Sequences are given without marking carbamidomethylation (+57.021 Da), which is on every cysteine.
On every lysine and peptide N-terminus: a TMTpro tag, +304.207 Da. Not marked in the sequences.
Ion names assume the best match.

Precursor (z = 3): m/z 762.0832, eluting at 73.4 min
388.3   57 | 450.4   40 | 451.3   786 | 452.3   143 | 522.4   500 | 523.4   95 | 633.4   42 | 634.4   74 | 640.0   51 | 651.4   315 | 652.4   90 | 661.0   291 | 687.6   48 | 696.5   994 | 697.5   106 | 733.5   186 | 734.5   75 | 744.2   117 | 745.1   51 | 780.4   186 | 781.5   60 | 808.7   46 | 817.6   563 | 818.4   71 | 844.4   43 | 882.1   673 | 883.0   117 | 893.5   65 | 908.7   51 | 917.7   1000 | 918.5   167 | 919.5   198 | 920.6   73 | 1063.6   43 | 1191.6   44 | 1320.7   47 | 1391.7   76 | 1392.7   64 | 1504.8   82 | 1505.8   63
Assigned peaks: 451.3 = y1, 522.4 = y2, 651.4 = y3, 780.4 = y4, 893.5 = y5, 733.5 = b4, 919.5 = b5, 1063.6 = b7, 1191.6 = b8, 1320.7 = b9, 661.0 = b9^2, 1391.7 = b10, 696.5 = b10^2, 1504.8 = b11, 817.6 = b12^2, 882.1 = b13^2, 917.7 = b14^2, 633.4 = y3-H2O, 744.2 = b11-H2O^2, 908.7 = b14-H2O^2, 452.3 = y1 13C, 523.4 = y2 13C, 652.4 = y3 13C, 734.5 = b4 13C, 781.5 = y4 13C, 920.6 = b5 13C, 1392.7 = b10 13C, 1505.8 = b11 13C
Hits:
1. SLEVWGSQEALEEAK 99%
Modifications: only the fixed ones | Calculated mass: 2283.2244 Da | Matched intensity: 89% | Bond coverage: 10 of 14 | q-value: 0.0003 | Observed mass: 2283.228 Da | Order taken from the database: S1-V4, G6-S7

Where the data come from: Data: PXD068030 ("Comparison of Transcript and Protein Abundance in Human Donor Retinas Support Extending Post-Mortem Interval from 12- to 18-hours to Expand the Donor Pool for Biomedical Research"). The sample analysed here came from Homo sapiens. The sample: material: retina (macular punch inferior to fovea); mixed in multiplex: post-mortem interval 12 h and 18 h, 7 donors; fraction: high pH fraction 23% acetonitrile. Digestion enzyme: trypsin. Data were collected with CID fragmentation on Orbitrap Eclipse. Fragment tolerance: 0.5 m/z.